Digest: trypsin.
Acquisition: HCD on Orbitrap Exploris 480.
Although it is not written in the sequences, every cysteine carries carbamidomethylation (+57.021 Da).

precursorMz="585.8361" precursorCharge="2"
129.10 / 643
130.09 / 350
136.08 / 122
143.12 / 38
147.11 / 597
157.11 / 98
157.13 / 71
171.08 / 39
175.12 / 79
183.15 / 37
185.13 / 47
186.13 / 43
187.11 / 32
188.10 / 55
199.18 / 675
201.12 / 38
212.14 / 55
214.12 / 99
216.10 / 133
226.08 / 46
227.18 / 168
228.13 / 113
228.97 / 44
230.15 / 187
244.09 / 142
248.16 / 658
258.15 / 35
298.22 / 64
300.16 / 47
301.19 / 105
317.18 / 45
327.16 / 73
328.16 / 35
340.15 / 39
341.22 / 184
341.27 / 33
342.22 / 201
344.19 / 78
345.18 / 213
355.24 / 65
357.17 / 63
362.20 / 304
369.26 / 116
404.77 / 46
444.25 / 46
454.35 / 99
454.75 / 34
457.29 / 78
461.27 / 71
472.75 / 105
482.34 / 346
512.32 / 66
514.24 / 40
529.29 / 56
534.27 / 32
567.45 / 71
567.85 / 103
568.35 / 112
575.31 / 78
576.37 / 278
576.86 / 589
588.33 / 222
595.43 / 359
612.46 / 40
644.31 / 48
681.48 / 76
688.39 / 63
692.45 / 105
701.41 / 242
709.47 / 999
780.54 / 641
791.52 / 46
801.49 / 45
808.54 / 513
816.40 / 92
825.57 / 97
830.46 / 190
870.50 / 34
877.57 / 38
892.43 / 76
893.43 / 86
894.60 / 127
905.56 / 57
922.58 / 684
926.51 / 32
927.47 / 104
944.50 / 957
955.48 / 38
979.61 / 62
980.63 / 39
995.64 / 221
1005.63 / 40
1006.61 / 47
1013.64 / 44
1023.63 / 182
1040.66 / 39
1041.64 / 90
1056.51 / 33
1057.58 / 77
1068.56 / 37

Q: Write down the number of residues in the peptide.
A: A total of 10 residues.

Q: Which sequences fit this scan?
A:
- LINELMRPGK: 0.99

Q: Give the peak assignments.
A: 944.50: y8 | 199.18: a2 | 129.10: y1-H2O | 147.11: y1 | 130.09: y1-NH3 | 701.41: y6 | 588.33: y5 | 830.46: y7 | 341.22: b3 | 227.18: b2 | 301.19: y3 | 472.75: y8^2+ | 927.47: y8-NH3 | 457.29: y4 | 1057.58: y9 | 357.17: int(INE) | 529.29: y9^2+ | 186.13: y2-H2O | 187.11: y2-NH3

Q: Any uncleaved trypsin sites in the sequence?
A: No.

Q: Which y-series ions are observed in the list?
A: y1, y3, y4, y5, y6, y7, y8 and y9.

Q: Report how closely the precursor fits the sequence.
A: -1.2 ppm, based on a calculated m/z of 585.8368.